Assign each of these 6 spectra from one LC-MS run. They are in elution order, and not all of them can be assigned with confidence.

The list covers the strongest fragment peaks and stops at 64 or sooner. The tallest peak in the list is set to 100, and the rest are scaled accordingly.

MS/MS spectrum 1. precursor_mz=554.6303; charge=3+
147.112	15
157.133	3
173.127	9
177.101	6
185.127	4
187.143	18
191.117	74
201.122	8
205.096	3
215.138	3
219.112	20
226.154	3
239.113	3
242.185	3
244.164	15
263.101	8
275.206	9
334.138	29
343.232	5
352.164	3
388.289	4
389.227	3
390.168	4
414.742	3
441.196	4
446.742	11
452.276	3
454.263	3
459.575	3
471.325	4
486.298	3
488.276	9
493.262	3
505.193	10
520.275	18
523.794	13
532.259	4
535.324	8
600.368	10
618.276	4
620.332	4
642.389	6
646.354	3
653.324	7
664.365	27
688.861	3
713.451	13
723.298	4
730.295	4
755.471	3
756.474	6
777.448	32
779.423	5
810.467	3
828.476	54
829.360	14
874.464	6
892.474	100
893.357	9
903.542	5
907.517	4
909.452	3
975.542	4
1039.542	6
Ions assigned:
y1+ +K 147.112
y2+ +P 244.164
y4+ +Q(+0.98)I 486.298
y11++ 620.332
y12++ +H 688.861
y12+++ 459.575
b2+ +IA 185.127
b10++ 532.259
b12++ +LQ(+0.98) 653.324
y2-H2O+ 226.154
a2+ 157.133
Suggested sequence: IATHSESLSHLQ(+0.98)IPK, probability 0.75

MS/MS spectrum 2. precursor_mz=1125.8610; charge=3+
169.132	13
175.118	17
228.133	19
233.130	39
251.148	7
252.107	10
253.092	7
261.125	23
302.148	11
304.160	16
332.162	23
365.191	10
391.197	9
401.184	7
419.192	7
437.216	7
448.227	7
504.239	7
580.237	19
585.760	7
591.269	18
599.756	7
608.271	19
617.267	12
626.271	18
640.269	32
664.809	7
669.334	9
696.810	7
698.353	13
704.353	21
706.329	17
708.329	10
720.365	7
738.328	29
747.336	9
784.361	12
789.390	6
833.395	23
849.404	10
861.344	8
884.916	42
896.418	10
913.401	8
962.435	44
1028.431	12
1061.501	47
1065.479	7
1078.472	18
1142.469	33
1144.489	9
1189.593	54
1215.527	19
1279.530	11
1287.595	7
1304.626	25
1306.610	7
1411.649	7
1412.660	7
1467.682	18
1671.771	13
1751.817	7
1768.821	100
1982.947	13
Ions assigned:
y1+ +R 175.118
y2+ +E 304.160
y4+ +AE 504.239
y5+ +S 591.269
y6+ +L 704.353
y7+ +E 833.395
y8+ +E 962.435
y9+ +V 1061.501
y10+ +K 1189.593
y11+ +D 1304.626
y12+ +Y 1467.682
y14+ +GF 1671.771
y15+ +P 1768.821
y15++ 884.916
y17+ +TI 1982.947
b2+ +M(+15.99)I 261.125
b3+ +A 332.162
b4+ +S 419.192
b6+ +LH 669.334
b7+ +D 784.361
b8+ +E 913.401
b9+ +N(+0.98) 1028.431
b10+ +N 1142.469
b11+ +H 1279.530
b11++ 640.269
b12++ +I 696.810
b13++ +T 747.336
y11-NH3+ 1287.595
b4-H2O+ 401.184
b7-CH4SO+ 720.365
b8-CH4SO+ 849.404
b10-CH4SO+ 1078.472
b11-CH4SO+ 1215.527
b13-H2O++ 738.328
a2+ 233.130
a4+ 391.197
internal-LH 251.148
internal-NH 252.107
internal-HD 253.092
internal-PGF 302.148
internal-NHI 365.191
internal-PGFYD 580.237
internal-PGFYDK 708.329
Suggested sequence: M(+15.99)IASLHDEN(+0.98)NHITIPGFYDKVEELSAEER picked at isotope +1, probability 0.80; M(+15.99)IASLHDENN(+0.98)HITIPGFYDKVEELSAEER picked at isotope +1, probability 0.10

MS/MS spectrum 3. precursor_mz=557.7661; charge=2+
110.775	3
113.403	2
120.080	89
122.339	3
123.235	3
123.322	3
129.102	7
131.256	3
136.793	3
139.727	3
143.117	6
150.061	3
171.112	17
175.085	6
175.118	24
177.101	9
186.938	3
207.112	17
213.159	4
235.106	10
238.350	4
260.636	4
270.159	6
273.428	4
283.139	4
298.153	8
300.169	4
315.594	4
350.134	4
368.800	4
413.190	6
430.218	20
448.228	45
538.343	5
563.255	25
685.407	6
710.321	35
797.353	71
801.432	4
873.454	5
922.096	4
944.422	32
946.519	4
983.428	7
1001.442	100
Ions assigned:
y1+ +R 175.118
y3+ +W(+15.99)A 448.228
y4+ +D 563.255
y5+ +F 710.321
y6+ +S 797.353
y7+ +F 944.422
y8+ +G 1001.442
b2+ +IG 171.112
y3-H2O+ 430.218
y8-H2O+ 983.428
b3-H2O+ 300.169
a2+ 143.117
internal-FS-CO 207.112
internal-FS 235.106
internal-SFD 350.134
immonium F 120.080
Suggested sequence: IGFSFDW(+15.99)AR, probability 0.75

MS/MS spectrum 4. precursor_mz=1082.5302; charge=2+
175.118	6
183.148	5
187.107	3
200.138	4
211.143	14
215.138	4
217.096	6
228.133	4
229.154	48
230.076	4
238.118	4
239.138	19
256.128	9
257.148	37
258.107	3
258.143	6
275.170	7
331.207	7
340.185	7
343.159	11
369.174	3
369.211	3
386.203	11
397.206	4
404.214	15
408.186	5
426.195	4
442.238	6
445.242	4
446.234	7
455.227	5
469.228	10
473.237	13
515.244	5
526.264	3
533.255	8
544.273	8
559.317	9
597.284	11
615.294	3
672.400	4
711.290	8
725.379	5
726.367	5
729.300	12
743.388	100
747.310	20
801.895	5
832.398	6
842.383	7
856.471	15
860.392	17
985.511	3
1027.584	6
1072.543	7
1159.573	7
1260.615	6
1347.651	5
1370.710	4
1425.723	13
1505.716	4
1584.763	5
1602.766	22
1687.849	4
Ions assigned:
y2+ +QK 275.170
y4+ +EE 533.255
y6+ +PL 743.388
y7+ +I 856.471
y8+ +E 985.511
y9+ +S 1072.543
y10+ +S 1159.573
y11+ +T 1260.615
y12+ +S 1347.651
y14+ +GT 1505.716
y15+ +P 1602.766
y15++ 801.895
b2+ +(+42.01)-TL 257.148
b3+ +F 404.214
y2-NH3+ 258.143
y4-H2O+ 515.244
y6-H2O+ 725.379
y6-NH3+ 726.367
y15-H2O+ 1584.763
b2-H2O+ 239.138
b3-H2O+ 386.203
b4-H2O+ 473.237
b5-H2O+ 544.273
a2+ 229.154
internal-IP-CO 183.148
internal-IP 211.143
internal-SAP-H2O 238.118
internal-SAP 256.128
internal-EQ 258.107
internal-EIP 340.185
internal-PGTS 343.159
internal-PLEE 469.228
internal-PLEEQ 597.284
Suggested sequence: (+42.01)-TLFSAPGTSTSSEIPLEEQK, probability 0.85

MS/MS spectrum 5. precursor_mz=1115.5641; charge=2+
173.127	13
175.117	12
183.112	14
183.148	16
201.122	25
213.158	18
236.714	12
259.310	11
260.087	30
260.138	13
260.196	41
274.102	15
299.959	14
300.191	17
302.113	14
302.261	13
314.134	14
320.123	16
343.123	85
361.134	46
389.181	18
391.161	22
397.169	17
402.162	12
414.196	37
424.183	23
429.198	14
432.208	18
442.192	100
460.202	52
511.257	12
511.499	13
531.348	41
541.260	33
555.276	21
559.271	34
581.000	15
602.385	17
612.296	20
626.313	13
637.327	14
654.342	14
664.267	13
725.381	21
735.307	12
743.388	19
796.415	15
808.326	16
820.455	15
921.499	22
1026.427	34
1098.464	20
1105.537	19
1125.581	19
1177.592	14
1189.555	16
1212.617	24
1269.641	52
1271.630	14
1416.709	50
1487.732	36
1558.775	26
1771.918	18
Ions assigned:
y2+ +IK 260.196
y5+ +SAI 531.348
y6+ +A 602.385
y7+ +W(+31.99) 820.455
y8+ +T 921.499
y10+ +GF 1125.581
y11+ +S 1212.617
y12+ +G 1269.641
y13+ +F 1416.709
y14+ +A 1487.732
y15+ +A 1558.775
b3+ +SGD 260.087
b4+ +T 361.134
b5+ +V 460.202
b6+ +V 559.271
b8+ +LA 743.388
b12+ 1105.537
y12-H2O++ 626.313
b4-H2O+ 343.123
b5-H2O+ 442.192
b6-H2O+ 541.260
b7-H2O+ 654.342
b8-H2O+ 725.381
b9-H2O+ 796.415
a5+ 432.208
internal-TV-CO 173.127
internal-TV-H2O 183.112
internal-TV 201.122
internal-VL 213.158
internal-GDT 274.102
internal-TVV 300.191
internal-TW(+31.99)-H2O 302.113
internal-TW(+31.99) 320.123
internal-TW(+31.99)A 391.161
Suggested sequence: SGDTVVLAAFGSGFTW(+31.99)ASAIIK, probability 0.90

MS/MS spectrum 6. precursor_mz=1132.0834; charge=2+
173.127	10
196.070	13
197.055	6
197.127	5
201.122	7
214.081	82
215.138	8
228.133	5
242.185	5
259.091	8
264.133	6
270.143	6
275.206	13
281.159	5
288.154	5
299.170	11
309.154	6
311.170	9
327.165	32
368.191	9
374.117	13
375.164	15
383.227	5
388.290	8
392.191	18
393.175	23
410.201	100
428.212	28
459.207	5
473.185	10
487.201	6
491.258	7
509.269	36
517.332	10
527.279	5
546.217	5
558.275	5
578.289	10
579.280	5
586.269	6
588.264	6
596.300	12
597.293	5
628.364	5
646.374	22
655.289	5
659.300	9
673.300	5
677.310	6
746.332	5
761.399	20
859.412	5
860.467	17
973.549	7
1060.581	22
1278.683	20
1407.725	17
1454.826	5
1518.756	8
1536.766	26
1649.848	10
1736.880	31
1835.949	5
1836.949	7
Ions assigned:
y2+ +KK 275.206
y3+ +I 388.290
y4+ +E 517.332
y5+ +E 646.374
y6+ +D 761.399
y7+ +V 860.467
y8+ +I 973.549
y9+ +S 1060.581
y11+ +FA 1278.683
y12+ +E 1407.725
y13+ +E 1536.766
y14+ +I 1649.848
y15+ +S 1736.880
y16+ +V 1835.949
b2+ +(+42.01)-GN 214.081
b3+ +I 327.165
b4+ +T 428.212
b5+ +V 527.279
y5-H2O+ 628.364
y13-H2O+ 1518.756
b2-H2O+ 196.070
b2-NH3+ 197.055
b3-H2O+ 309.154
b4-H2O+ 410.201
b5-H2O+ 509.269
b6-H2O+ 596.300
a3+ 299.170
internal-TV-CO 173.127
internal-IT-H2O 197.127
internal-TV 201.122
internal-IT 215.138
internal-NI 228.133
internal-IK 242.185
internal-EE 259.091
internal-TVS-H2O 270.143
internal-TVS 288.154
internal-DEE 374.117
internal-SIEE 459.207
internal-VDEE 473.185
internal-DEEI 487.201
y16+ isotope 1836.949
Suggested sequence: (+42.01)-GNITVSIEEFASIVDEEIKK, probability 0.85

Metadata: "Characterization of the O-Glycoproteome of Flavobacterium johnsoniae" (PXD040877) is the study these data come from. Species sampled: Flavobacterium johnsoniae UW101. Experimental condition: strain: UW101; material: soluble fraction; extract: SDS-PAGE gel bands, trypsin digest. Proteolytic enzyme: trypsin. Note that the instrument was Orbitrap Fusion Lumos.